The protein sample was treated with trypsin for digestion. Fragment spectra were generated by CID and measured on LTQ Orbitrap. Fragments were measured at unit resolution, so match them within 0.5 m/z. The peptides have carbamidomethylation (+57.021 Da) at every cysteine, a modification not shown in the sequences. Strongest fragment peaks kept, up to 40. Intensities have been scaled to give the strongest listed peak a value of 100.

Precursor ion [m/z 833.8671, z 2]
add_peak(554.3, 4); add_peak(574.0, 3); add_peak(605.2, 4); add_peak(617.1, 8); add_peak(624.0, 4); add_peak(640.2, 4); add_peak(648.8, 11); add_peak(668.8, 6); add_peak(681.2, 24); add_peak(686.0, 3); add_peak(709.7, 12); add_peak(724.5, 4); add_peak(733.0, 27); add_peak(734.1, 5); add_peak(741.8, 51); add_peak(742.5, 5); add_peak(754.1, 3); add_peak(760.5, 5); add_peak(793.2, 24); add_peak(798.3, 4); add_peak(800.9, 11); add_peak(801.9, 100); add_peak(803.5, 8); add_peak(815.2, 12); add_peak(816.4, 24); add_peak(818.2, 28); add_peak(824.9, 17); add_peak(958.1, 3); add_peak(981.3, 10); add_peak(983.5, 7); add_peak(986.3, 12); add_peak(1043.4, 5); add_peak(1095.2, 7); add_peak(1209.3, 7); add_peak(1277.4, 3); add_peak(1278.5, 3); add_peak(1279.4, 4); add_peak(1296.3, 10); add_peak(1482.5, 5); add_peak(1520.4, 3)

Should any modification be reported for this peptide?
Yes. Modification list: oxidation on M11.

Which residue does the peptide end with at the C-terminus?
K, that is, lysine.

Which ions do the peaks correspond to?
624.0 -> y5 | 681.2 -> y6 +G | 818.2 -> y7 +H | 981.3 -> y8 +Y | 1095.2 -> y9 +N | 1209.3 -> y10 +N | 605.2 -> y10^2 | 1296.3 -> y11 +S | 648.8 -> y11^2 | 1482.5 -> y12 +W | 741.8 -> y12^2 | 798.3 -> y13^2 +I | 986.3 -> b8 | 1043.4 -> b9 +G | 1277.4 -> b11 +SM(ox) | 1520.4 -> b13 +NE | 1278.5 -> y11-18 | 1279.4 -> y11-17 | 824.9 -> precursor-18^2

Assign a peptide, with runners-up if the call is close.
#1 AIWSNNYHGSM(ox)NEK: 0.99

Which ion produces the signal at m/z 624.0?
m/z 624.0, ion y5, the last 5 residues (SMNEK), charge 1+.